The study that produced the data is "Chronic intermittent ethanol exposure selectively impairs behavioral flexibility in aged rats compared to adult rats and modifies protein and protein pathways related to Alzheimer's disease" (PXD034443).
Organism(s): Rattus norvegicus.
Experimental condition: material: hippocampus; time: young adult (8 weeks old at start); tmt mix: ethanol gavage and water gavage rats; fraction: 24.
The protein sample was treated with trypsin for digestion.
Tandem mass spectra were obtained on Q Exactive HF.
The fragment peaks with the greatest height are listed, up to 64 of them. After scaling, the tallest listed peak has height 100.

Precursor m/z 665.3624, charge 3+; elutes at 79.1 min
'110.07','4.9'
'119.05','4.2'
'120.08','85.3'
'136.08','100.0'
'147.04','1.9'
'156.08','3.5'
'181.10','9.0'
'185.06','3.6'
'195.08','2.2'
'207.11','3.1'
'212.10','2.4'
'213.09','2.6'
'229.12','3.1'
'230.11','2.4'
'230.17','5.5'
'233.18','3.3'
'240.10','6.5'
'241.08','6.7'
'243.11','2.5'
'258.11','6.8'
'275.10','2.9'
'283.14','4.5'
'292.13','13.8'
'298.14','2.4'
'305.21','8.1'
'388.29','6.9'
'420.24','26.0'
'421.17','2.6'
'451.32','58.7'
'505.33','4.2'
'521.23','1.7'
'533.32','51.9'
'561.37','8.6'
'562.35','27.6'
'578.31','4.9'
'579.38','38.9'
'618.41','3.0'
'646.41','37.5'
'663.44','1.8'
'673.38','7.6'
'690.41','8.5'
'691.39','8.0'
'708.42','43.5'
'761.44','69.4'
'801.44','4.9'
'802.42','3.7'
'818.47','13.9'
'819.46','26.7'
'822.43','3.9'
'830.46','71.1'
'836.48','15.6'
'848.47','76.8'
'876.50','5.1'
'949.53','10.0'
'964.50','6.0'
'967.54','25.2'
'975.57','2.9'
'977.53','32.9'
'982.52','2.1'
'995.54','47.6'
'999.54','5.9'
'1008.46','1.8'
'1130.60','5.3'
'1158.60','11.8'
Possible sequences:
- (tmtpro)-DIIDSFYQEQK(tmtpro): firm
Modifications: a TMTpro tag on the N-terminus and a TMTpro tag on K11
Chemical formula: C78[13C]14H142N16[15N]4O28
Share of listed intensity explained: 88%
Bonds covered: 10 of 10
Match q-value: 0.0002
From protein: Long-chain-fatty-acid--CoA ligase ACSBG1 (Acsbg1, Q924N5)
Position in protein: 710-720
Identified fragments: 120.08 -> immonium F; 136.08 -> immonium Y; 229.12 -> internal ID; 230.11 -> internal QE-28; 240.10 -> internal QE-18; 258.11 -> internal QE; 292.13 -> internal YQ; 305.21 -> tag ion; 420.24 -> b1; 421.17 -> internal YQE; 451.32 -> y1; 505.33 -> a2; 533.32 -> b2; 561.37 -> y2-18; 562.35 -> y2-17; 579.38 -> y2; 618.41 -> a3; 646.41 -> b3; 690.41 -> y3-18; 691.39 -> y3-17; 708.42 -> y3; 761.44 -> b4; 818.47 -> y4-18; 819.46 -> y4-17; 830.46 -> b5-18; 836.48 -> y4; 848.47 -> b5; 967.54 -> a6; 977.53 -> b6-18; 982.52 -> y5-17; 995.54 -> b6; 999.54 -> y5; 1130.60 -> a7; 1158.60 -> b7